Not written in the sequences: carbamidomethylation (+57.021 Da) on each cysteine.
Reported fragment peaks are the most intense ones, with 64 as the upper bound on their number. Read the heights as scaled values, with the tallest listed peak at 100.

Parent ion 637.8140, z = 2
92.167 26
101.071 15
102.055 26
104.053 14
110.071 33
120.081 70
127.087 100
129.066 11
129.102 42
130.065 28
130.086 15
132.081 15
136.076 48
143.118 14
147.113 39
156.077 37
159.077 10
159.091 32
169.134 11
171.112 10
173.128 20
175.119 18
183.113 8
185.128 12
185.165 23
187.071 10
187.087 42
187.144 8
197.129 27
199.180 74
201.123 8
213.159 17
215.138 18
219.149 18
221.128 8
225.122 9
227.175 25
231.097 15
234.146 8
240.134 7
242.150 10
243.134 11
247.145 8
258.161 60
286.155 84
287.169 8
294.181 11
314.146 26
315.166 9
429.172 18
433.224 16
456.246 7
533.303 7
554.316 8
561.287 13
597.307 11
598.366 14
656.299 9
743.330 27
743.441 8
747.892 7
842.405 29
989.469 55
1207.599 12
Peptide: VWFVSNIDGTH, confident, 99%
Mods: none
Chemical formula: C59H83N15O17
Precursor mass error: +3.4 ppm
Bonds covered: 7 of 10
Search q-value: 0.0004
Precursor neutral mass: 1273.613 Da
Termini: one end was not made by the enzyme
Stretches of unproven order: V1-W2, N6-I7, G9-T10
Peak assignments: b2 at 286.16; imm F at 120.08; a2 at 258.16; y9 at 989.47; y1 at 156.08; imm H at 110.07; imm W at 159.09; y8 at 842.41; y7 at 743.33; y3 at 314.15; y4 at 429.17; b3 at 433.22; internal-SNI at 315.17; y6 at 656.30

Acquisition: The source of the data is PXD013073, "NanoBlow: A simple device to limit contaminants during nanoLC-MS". The biological material was derived from Mus musculus. enzyme=trypsin. MS/MS on Q Exactive, fragmentation by HCD.